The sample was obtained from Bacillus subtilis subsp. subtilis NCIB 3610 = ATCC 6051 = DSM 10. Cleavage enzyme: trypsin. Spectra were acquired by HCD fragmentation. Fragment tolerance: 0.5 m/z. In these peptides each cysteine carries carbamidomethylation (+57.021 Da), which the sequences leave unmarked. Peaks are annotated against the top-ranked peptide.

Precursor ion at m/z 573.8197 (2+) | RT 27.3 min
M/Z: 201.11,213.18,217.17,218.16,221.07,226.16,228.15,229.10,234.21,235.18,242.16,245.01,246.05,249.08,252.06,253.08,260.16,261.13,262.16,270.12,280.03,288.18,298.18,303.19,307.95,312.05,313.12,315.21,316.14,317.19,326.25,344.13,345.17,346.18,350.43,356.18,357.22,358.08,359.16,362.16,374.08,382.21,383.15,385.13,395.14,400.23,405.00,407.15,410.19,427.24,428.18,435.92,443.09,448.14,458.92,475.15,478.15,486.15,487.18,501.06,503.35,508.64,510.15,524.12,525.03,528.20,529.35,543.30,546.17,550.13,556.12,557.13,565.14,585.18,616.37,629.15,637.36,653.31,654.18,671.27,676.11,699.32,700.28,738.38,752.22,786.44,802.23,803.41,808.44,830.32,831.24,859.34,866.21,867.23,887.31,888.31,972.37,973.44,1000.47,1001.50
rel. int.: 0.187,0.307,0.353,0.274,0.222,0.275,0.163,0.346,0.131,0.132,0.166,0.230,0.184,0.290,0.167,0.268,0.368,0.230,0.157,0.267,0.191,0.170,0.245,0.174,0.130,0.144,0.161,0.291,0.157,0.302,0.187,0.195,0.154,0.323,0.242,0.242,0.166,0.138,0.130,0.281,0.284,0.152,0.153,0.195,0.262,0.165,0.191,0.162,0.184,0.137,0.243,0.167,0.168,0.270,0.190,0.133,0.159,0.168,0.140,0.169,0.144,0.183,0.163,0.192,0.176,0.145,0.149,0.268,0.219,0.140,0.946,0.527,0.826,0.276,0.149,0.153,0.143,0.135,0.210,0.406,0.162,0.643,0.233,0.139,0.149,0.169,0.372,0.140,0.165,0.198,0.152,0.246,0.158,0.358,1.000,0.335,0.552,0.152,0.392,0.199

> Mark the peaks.
260.16 = y2, 317.19 = y3, 448.14 = y4, 270.12 = b2, 385.13 = b3, 486.15 = b4, 699.32 = b6, 830.32 = b7, 887.31 = b8, 1000.47 = b9, 252.06 = b2-H2O, 253.08 = b2-NH3, 242.16 = a2 or y2-H2O, 565.14 = parent-H2O++, 700.28 = b6 isotope, 888.31 = b8 isotope, 1001.50 = b9 isotope

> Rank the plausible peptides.
LRDTVNMGLK - 0.99

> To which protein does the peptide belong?
Pyrophosphatase PpaX (ppaX, Q9JMQ2), residues 111 to 120.

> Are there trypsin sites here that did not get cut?
1, located after R2.

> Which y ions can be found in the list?
y2, y3 and y4.

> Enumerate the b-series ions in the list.
b2, b3, b4, b6, b7, b8 and b9.